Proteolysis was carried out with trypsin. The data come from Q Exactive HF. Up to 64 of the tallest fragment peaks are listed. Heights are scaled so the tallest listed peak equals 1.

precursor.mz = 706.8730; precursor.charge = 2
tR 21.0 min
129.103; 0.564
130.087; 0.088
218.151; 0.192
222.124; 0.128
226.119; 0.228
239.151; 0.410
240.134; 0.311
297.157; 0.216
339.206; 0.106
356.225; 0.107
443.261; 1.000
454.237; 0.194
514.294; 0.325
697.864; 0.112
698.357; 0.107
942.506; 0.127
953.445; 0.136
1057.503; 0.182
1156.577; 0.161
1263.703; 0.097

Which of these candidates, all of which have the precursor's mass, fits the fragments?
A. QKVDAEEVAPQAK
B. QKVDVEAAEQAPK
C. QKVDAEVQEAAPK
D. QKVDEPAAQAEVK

Best fit: A
Matched b and y ions: 7 for A, 5 for B, 4 for C and 4 for D.

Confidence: almost certain
Marked peaks:
- y2+, 218.151
- y4+, 443.261
- y5+, 514.294
- y9+, 942.506
- y10+, 1057.503
- y11+, 1156.577
- b3+, 356.225
- y1-H2O+, 129.103
- y1-NH3+, 130.087
- b2-H2O+, 239.151
- b2-NH3+, 240.134
- b3-NH3+, 339.206
- b4-NH3+, 454.237
- b9-NH3+, 953.445
- precursor-H2O++, 697.864
- precursor-NH3++, 698.357
- int PQ, 226.119